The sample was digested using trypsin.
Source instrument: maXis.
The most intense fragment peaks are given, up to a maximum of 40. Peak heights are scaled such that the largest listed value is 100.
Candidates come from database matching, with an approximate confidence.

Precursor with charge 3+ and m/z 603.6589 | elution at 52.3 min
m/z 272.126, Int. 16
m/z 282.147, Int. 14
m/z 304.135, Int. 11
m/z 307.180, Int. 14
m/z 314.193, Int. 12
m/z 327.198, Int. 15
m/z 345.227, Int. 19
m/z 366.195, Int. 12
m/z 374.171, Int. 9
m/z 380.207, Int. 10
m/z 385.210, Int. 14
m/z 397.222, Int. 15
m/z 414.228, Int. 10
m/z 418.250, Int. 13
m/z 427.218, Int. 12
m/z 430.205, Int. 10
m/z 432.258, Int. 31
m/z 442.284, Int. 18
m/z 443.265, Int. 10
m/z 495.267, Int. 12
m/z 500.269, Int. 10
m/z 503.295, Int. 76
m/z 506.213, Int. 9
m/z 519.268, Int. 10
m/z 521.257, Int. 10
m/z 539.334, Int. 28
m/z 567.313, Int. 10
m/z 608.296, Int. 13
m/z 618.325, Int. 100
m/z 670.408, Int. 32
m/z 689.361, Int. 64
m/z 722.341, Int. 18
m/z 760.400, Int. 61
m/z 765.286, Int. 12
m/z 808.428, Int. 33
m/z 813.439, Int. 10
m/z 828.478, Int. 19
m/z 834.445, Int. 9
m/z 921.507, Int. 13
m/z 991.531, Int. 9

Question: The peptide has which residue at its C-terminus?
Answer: Arginine (R).

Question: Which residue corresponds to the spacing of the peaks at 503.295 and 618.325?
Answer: The residue matching the gap of 115.030 is aspartate (D), residue mass 115.027.

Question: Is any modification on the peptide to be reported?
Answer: No, none.

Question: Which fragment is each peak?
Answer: 345.227 -> y3, 432.258 -> y4, 503.295 -> y5, 618.325 -> y6, 689.361 -> y7, 760.400 -> y8, 808.428 -> b7, 921.507 -> b8

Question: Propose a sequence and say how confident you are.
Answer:
* SLLDHLELQAADASGLR	very high, 99%

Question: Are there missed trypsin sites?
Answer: Missed sites: 0.

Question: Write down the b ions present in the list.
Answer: b7 and b8.

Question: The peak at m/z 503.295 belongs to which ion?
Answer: m/z 503.295: y5, the last 5 residues (ASGLR), charge 1+.

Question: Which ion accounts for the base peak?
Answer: Ion: y6. m/z: 618.325. Corresponds to the last 6 residues (DASGLR), charge 1+.